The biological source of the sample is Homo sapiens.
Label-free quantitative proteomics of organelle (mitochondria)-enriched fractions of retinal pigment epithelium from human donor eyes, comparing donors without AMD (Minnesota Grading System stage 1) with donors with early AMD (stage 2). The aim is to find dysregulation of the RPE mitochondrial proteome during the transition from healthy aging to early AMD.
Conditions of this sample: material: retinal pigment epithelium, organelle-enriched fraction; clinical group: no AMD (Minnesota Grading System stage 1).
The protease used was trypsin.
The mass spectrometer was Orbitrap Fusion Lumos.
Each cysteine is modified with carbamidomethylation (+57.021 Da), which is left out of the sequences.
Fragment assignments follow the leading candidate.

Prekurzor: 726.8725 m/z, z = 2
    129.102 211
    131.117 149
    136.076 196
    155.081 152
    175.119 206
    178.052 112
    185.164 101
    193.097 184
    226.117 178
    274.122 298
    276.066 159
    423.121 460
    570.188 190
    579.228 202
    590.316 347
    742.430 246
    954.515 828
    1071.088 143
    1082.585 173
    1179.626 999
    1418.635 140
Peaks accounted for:
175.12	y1 +R
742.43	y6
954.52	y8 +PD
1179.63	y11 +PGA
590.32	y11²⁺
274.12	b2 +IC
155.08	int PG
226.12	int PGA
Possible identities:
  ICPGAPDFLAHVR	0.90
Modifications: only the fixed ones
Elemental formula: C65H101N19O17S
Precursor mass error: -2.7 ppm
Backbone bonds with an ion: 4 of 12
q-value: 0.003
Residues the ladder does not order: I1-C2, P3-A5, P6-D7, F8-V12